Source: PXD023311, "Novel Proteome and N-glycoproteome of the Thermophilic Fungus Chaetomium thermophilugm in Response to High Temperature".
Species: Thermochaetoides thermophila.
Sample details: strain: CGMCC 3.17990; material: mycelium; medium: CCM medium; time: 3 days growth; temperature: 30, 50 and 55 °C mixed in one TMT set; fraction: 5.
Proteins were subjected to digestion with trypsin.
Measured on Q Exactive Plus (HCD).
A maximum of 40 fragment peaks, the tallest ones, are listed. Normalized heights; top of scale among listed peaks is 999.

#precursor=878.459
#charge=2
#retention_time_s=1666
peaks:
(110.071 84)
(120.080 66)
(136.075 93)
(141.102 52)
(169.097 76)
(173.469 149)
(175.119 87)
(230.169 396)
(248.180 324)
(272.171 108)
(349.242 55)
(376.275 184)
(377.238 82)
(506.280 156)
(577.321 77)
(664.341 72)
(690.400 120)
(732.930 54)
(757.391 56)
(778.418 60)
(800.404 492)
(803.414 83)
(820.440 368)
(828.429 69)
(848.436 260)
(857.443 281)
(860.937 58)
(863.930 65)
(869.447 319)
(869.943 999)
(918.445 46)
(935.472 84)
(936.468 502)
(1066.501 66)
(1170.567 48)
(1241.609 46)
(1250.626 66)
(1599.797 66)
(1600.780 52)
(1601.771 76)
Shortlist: {"[+229.1629]-FEALMDYAASRPR": "99%"}
Modified residues: a TMT 6/10/11-plex tag on the N-terminus | Molecular formula: C75[13C]4H123N20[15N]O22S | Source protein: Citrate synthase (CTHT_0010810, G0S0Q0) | Protein positions: 364-376 | Protein's organism: Chaetomium thermophilum | Observed mass: 1754.903 Da
Annotated peaks:
ion	m/z
imm(F)	120.080
imm(Y)	136.075
y1	175.119
cleaved tag	230.169
y2	272.171
a1	349.242
b1	377.238
b2	506.280
b3	577.321
b4	690.400
y7-NH3	803.414
y7	820.440
precursor-H2O(2+)	869.447
precursor-NH3(2+)	869.943
y8	935.472
b6	936.468
y9	1066.501
b8	1170.567
b9	1241.609
y11	1250.626